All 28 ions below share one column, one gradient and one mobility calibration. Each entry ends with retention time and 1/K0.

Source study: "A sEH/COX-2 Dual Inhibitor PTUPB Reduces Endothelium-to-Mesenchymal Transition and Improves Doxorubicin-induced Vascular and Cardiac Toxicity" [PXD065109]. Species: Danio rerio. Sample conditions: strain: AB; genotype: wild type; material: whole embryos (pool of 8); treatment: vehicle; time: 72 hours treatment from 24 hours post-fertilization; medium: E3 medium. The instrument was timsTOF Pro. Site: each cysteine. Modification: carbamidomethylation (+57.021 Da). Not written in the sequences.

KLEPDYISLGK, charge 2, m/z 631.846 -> 1/K0 0.906, RT 61.8 min
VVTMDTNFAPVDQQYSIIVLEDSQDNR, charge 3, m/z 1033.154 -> 1/K0 1.013, RT 63.6 min
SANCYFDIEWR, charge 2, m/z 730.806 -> 1/K0 0.954, RT 61.3 min
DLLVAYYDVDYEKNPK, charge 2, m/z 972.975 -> 1/K0 1.225, RT 64.0 min
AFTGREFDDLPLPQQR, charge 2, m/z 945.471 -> 1/K0 1.132, RT 63.9 min
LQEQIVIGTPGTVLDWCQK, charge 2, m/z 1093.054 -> 1/K0 1.209, RT 64.2 min
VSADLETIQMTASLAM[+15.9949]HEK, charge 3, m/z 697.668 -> 1/K0 0.929, RT 63.9 min
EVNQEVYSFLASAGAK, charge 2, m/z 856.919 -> 1/K0 1.058, RT 61.6 min
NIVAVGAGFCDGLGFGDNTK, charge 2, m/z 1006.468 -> 1/K0 1.137, RT 61.8 min
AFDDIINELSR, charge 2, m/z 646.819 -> 1/K0 0.923, RT 62.9 min
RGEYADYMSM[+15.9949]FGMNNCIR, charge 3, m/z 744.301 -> 1/K0 0.862, RT 63.4 min
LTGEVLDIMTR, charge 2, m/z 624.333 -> 1/K0 0.909, RT 61.7 min
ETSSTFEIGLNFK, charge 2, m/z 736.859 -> 1/K0 0.984, RT 61.4 min
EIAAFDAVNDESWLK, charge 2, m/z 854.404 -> 1/K0 1.033, RT 63.1 min
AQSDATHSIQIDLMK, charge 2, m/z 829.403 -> 1/K0 1.083, RT 61.8 min
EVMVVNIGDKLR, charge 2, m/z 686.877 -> 1/K0 1.012, RT 63.8 min
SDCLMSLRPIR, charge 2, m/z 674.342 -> 1/K0 0.969, RT 63.9 min
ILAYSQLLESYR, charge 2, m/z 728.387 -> 1/K0 1.002, RT 63.6 min
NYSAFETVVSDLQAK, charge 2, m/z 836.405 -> 1/K0 1.049, RT 64.1 min
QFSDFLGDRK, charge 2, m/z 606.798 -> 1/K0 0.912, RT 61.6 min
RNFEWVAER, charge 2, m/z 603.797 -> 1/K0 0.888, RT 62.1 min
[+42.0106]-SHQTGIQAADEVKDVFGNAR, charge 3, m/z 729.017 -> 1/K0 0.959, RT 61.7 min
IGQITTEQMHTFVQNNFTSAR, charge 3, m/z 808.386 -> 1/K0 0.909, RT 63.4 min
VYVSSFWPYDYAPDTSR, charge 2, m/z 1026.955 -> 1/K0 1.144, RT 64.2 min
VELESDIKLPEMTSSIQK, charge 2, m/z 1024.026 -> 1/K0 1.177, RT 63.8 min
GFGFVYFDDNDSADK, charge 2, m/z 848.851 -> 1/K0 1.047, RT 62.3 min
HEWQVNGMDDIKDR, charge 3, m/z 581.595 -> 1/K0 0.838, RT 62.9 min
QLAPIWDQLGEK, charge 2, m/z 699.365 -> 1/K0 0.928, RT 62.9 min